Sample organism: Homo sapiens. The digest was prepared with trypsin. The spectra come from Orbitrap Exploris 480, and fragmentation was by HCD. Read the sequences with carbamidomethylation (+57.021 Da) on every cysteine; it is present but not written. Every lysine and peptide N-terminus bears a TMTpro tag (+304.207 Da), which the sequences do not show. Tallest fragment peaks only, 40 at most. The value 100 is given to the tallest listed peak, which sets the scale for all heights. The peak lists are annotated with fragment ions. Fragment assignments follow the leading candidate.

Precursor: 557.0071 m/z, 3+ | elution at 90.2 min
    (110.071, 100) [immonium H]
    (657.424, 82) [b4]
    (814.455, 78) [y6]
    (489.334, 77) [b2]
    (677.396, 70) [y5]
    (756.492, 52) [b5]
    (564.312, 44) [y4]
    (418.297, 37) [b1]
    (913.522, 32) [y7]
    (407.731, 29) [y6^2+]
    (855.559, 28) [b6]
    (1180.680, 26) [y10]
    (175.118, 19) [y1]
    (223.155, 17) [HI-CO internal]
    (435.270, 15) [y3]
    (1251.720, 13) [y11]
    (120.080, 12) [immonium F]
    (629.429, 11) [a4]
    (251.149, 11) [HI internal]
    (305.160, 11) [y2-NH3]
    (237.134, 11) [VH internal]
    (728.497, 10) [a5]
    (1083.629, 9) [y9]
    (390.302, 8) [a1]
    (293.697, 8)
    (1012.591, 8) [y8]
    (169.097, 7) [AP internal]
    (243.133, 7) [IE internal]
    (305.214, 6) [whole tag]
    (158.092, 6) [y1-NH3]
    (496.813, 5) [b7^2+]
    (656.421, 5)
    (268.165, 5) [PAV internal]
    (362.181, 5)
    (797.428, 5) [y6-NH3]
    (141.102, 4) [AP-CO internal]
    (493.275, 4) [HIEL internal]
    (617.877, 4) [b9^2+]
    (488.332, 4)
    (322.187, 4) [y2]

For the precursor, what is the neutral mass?
Evaluating 3 × (m/z − 1.00728) gives 1667.999 Da.

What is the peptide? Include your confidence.
IAPAVVHIELFR
Assignment confidence: very high
Could also be: none in contention

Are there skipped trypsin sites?
No site was missed.

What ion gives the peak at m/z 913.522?
What appears at m/z 913.522 is y7, namely the last 7 residues (VHIELFR), charge 1+.